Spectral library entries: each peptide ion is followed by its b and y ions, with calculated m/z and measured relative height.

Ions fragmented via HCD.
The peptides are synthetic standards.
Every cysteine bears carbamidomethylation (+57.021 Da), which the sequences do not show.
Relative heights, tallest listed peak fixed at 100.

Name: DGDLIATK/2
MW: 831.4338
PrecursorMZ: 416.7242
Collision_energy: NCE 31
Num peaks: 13
147.113 100 y1
173.056 79 b2
248.160 61 y2
273.186 7 y5^2+
288.083 73 b3
319.198 97 y3
359.211 2 y7^2+
401.167 31 b4
432.282 85 y4
514.251 4 b5
545.366 67 y5
660.393 56 y6
717.414 17 y7

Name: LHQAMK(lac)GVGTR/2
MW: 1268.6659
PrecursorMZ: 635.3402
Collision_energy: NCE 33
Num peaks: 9
175.119 10 y1
251.150 61 b2
379.209 14 b3
489.278 10 y5
578.798 31 y10^2+
689.394 9 y6
820.435 13 y7
891.472 51 y8
1019.530 100 y9

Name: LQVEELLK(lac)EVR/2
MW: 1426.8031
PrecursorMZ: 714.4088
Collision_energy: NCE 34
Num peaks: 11
175.119 27 y1
242.150 60 b2
274.187 10 y2
341.218 16 b3
403.230 12 y3
603.346 19 y4
716.430 20 y5
829.514 19 y6
958.557 29 y7
1087.599 61 y8
1186.668 100 y9